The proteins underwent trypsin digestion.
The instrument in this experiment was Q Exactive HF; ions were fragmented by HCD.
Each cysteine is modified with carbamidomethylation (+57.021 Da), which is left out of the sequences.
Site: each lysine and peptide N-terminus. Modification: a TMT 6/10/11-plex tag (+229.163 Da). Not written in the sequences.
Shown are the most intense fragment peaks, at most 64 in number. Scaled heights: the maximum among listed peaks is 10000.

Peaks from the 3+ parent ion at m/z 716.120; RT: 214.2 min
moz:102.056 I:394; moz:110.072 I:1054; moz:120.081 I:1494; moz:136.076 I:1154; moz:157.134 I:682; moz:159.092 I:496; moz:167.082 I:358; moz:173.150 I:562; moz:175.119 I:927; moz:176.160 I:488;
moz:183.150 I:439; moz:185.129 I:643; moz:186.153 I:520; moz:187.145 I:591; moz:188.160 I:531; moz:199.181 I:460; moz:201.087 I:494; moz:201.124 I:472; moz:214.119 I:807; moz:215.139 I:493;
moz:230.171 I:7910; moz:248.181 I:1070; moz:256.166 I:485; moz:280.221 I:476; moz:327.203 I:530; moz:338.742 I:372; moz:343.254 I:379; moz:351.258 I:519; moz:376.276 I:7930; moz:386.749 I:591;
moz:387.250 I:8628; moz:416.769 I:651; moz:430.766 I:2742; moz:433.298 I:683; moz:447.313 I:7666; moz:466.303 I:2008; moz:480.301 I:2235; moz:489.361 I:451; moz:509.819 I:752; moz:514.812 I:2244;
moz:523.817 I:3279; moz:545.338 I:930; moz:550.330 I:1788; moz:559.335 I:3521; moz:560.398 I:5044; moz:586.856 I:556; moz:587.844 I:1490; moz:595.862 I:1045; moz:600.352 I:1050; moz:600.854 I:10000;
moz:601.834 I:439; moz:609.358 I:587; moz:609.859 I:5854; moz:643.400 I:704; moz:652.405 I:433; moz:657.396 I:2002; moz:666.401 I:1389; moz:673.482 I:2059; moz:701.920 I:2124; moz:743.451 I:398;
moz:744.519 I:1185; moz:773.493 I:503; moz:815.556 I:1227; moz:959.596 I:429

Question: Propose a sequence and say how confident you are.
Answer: KADSVSATIAAILAK
Match probability: 0.99

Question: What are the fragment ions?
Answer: y1 376.276 | y2 447.313 | y3 560.398 | y4 673.482 | y5 744.519 | y6 815.556 | b3 773.493 | b3(2+) 387.250 | b4(2+) 430.766 | b5 959.596 | b5(2+) 480.301 | b6(2+) 523.817 | b7(2+) 559.335 | b8(2+) 609.859 | b9(2+) 666.401 | b10(2+) 701.920 | b6-H2O(2+) 514.812 | b7-H2O(2+) 550.330 | b8-H2O(2+) 600.854 | b9-H2O(2+) 657.396 | internal IA-CO 157.134 | internal IA 185.129 | internal TI-CO 187.145 | internal TI 215.139 | internal IAA 256.166 | whole tag 230.171